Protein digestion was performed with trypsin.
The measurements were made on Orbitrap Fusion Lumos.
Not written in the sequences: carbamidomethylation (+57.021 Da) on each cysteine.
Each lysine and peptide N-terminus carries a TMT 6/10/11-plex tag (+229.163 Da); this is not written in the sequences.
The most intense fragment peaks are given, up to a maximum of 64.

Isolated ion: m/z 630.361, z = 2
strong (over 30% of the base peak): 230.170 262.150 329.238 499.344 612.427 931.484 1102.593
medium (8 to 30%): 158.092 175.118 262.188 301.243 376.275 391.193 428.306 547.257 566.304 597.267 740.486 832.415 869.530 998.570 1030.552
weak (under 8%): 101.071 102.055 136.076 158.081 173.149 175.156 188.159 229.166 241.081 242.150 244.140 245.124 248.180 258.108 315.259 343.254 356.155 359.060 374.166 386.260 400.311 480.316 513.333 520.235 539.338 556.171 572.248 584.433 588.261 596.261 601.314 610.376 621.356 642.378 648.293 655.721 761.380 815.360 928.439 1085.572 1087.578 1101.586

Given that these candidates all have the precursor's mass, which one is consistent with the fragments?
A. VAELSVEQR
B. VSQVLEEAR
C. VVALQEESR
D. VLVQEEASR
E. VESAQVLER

VVALQEESR, choice C. In terms of matched b and y ions, the counts are 3 for A, 3 for B, 15 for C, 5 for D and 3 for E.

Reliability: 99%
Peak identities: Imm-Q = 101.071, Imm-E = 102.055, y1-17 = 158.092, y1 = 175.118, cleaved tag = 230.170, internal LQ = 242.150, y2-18 = 244.140, y2-17 = 245.124, internal QE = 258.108, y2 = 262.150, a1 = 301.243, b1 = 329.238, y3-17 = 374.166, y3 = 391.193, a2 = 400.311, b2 = 428.306, b3 = 499.344, y4 = 520.235, a4 = 584.433, b4 = 612.427, precursor-18^2+ = 621.356, y5 = 648.293, b5 = 740.486, y6 = 761.380, y7 = 832.415, b6 = 869.530, y8 = 931.484, b7 = 998.570